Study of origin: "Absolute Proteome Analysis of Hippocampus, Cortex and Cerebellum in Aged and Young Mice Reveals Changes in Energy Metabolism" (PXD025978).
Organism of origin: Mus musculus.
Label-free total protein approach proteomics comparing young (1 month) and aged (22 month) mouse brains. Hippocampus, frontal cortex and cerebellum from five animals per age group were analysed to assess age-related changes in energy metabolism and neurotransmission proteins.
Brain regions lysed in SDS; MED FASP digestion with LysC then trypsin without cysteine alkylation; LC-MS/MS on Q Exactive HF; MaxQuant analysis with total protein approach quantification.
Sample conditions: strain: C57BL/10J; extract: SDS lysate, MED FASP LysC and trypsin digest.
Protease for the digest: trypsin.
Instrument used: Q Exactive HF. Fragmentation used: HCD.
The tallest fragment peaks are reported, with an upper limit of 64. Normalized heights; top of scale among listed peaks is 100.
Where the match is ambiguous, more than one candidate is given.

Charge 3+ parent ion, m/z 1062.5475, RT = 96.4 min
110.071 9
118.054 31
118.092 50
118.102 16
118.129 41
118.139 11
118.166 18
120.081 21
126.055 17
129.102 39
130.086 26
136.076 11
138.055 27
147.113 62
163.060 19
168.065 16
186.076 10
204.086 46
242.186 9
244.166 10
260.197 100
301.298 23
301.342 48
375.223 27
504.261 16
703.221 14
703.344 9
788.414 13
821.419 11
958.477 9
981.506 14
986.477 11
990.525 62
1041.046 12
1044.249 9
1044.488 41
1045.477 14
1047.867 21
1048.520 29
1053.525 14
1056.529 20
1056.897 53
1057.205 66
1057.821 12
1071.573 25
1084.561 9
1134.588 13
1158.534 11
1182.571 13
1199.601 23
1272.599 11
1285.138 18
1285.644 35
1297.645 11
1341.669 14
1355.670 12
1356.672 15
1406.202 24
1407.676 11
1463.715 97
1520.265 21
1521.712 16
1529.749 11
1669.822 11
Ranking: {"TDIVRENTDNIQLEVARLSTEGNLEDLK": "good, 90%"}
Modified residues: none
Elemental formula: C133H225N39O51
Precursor mass error: -0.2 ppm
Share of listed intensity explained: 43%
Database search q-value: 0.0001
From protein: Adhesion G protein-coupled receptor L3 (Adgrl3, Q80TS3)
Residues: 755-782
Neutral mass: 3184.621 Da
Stretches of unproven order: T1-D9, I11-E14, V15-L18, T20-E21, G22-N23
Marked peaks:
- 147.113: y(1)
- 260.197: y(2)
- 375.223: y(3)
- 504.261: y(4)
- 788.414: y(7)
- 1071.573: y(19)++
- 1044.488: b(9)
- 1158.534: b(10)
- 821.419: b(14)++
- 1041.046: b(18)++
- 1084.561: b(19)++
- 1199.601: b(21)++
- 1285.138: b(23)++
- 1341.669: b(24)++
- 1406.202: b(25)++
- 1463.715: b(26)++
- 1520.265: b(27)++
- 129.102: y(1)-H2O
- 130.086: y(1)-NH3
- 242.186: y(2)-H2O
- 1056.529: prec-H2O+++
- 1285.644: b(23)++ 13C